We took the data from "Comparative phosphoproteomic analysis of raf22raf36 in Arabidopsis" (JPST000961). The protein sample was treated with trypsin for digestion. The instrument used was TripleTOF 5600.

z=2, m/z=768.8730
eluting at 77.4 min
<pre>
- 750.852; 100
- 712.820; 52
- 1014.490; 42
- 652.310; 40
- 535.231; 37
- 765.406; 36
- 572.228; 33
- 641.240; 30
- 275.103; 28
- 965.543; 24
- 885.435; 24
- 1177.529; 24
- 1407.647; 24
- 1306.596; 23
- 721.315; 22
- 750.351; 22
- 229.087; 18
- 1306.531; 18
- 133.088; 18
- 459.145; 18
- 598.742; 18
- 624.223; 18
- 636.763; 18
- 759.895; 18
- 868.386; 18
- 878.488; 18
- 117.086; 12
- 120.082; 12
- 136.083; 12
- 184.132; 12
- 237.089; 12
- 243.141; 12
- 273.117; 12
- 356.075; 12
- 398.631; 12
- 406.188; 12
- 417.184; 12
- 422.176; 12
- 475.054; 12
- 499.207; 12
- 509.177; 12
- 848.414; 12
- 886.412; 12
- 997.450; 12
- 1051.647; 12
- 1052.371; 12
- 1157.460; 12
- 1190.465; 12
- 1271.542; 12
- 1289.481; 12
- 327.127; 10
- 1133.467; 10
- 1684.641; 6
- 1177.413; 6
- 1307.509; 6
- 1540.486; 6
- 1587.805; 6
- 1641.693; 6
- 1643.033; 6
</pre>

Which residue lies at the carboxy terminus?
V = valine.

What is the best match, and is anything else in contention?
DDNNLSLIEYELV
Probability: 0.99

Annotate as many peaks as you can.
459.145 [b4] | 572.228 [b5] | 641.240 [b6-H2O] | 652.310 [y5] | 765.406 [y6] | 878.488 [y7] | 885.435 [b8] | 997.450 [b9-NH3] | 1014.490 [b9] | 1177.529 [b10] | 1306.596 [b11]

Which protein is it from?
F20B24.1 (Q9SGZ2), residues 165 to 177; it is shared, with other genes numbering 1.